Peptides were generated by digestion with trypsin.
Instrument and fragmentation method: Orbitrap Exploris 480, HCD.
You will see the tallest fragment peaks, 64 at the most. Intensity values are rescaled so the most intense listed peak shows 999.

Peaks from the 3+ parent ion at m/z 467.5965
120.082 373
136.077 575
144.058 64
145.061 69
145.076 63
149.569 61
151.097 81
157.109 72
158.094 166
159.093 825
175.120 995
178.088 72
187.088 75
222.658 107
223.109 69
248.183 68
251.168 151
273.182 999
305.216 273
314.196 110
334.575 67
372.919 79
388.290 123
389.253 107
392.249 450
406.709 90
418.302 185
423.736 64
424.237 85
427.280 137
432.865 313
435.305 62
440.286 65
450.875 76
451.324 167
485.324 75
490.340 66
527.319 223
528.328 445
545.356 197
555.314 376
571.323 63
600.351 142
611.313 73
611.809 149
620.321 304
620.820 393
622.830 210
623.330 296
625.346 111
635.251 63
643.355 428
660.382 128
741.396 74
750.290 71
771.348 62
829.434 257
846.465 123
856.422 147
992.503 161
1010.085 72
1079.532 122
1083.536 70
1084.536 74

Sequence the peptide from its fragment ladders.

The precursor is at m/z 467.5965, its charge is 3+, and its neutral mass is 1399.768 Da.

y series from the C-terminal end, starting value H2O + H+ (19.018):
y1 175.120: +156.102 = R
y 545.356: +370.236 = unidentified residues
y 660.382: +115.026 = D
y 846.465: +186.083 = W
Last y ion to whole peptide (MH+): 554.31 = a gap that may be S + Y, after taking off the terminal +304.21 (this step gives no order)

b ladder, read from the N-terminal end, beginning with a proton (1.007):
b1 392.249: +391.242 = S with the terminal +304.21
b2 555.314: +163.065 = Y
b3 741.396: +186.082 = W
b4 856.422: +115.026 = D

Combined: (tmtpro)-SYWD(370.236 Da)R. These steps give only the mass of each gap.

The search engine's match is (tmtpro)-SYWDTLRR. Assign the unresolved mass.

370.236: TLR, 370.233 by calculation
Total: 1399.753 Da calculated, 1399.768 Da from the precursor.

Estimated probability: 99%
Assignments: 273.182: y4++ | 175.120: y1 | 159.093: immonium W | 136.077: immonium Y | 392.249: b1 | 528.328: y4-NH3 | 643.355: y5-NH3 | 555.314: b2 | 305.216: whole tag | 829.434: y6-NH3 | 527.319: a2 | 545.356: y4 | 158.094: y1-NH3 | 992.503: y7-NH3 | 856.422: b4 | 427.280: y3-NH3 | 660.382: y5 | 846.465: y6 | 314.196: y2-NH3 | 222.658: y3++ | 741.396: b3 | 157.109: y1-H2O | 423.736: y6++